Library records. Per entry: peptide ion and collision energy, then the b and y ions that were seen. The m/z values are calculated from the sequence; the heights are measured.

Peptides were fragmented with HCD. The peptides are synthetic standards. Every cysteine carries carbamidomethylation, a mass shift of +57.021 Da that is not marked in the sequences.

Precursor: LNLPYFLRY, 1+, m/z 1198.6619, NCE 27
748.403 44 b6
858.451 22 y6
861.487 24 b7
1017.588 100 b8

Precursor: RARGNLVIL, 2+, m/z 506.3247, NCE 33
132.102 12 y1
245.186 23 y2
278.159 12 b5++
334.701 31 b6++
384.235 100 b7++
440.777 70 b8++
441.268 30 b4
668.395 4 b6
767.464 19 b7
855.541 3 y8
880.548 3 b8

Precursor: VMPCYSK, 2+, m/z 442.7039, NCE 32
147.113 5 y1
231.116 10 b2
234.145 7 y2
327.649 42 y5++
393.170 2 y6++
397.208 26 y3
557.239 26 y4
654.292 100 y5
785.332 4 y6

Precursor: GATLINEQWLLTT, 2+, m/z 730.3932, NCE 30
120.066 31 y1
129.066 3 b2
221.113 100 y2
230.114 46 b3
334.197 9 y3
343.198 43 b4
456.282 16 b5
570.325 2 b6
633.361 3 y5
699.367 7 b7
827.426 8 b8
1013.505 20 b9
1126.589 15 b10
1239.673 4 b11

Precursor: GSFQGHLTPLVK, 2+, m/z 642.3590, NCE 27
147.113 100 y1
246.181 98 y2
404.258 25 y7++
456.318 70 y4
557.366 58 y5
570.332 49 y10++
828.400 78 b8
864.530 60 y8
1038.537 66 b10
1137.605 54 b11

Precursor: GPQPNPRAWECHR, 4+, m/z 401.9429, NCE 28
155.081 14 b2
156.593 1 y2++
175.119 13 y1
236.608 8 y3++
283.140 4 b3
301.129 1 y4++
312.178 6 y2
371.179 3 y8+++
394.169 1 y5++
409.193 2 y9+++
429.687 1 y6++
441.544 45 y10+++
472.209 15 y3
502.757 1 b9++
507.738 3 y7++
516.581 1 y12+++
556.264 100 y8++
591.289 1 b6
601.251 8 y4
613.286 47 y9++
661.812 8 y10++
747.390 1 b7
787.330 2 y5
858.368 3 y6

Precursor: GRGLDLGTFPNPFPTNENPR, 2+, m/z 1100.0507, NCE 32
175.119 5 y1
214.130 7 b2
272.172 17 y2
384.235 3 b4
386.215 20 y3
499.262 100 b5
515.257 3 y4
612.346 4 b6
730.348 2 y6
770.416 4 b8
827.401 19 y7
907.447 2 b17++
917.484 13 b9
964.979 3 y17++
974.469 3 y8
1071.522 21 y9
1071.540 21 y19++
1128.580 12 b11
1185.565 2 y10
1282.617 29 y11
1372.701 14 b13
1429.686 7 y12
1530.734 2 y13
1587.755 7 y14
1684.844 2 b16
1700.839 36 y15
1813.887 4 b17
1927.930 3 b18
1928.950 3 y17
1985.972 2 y18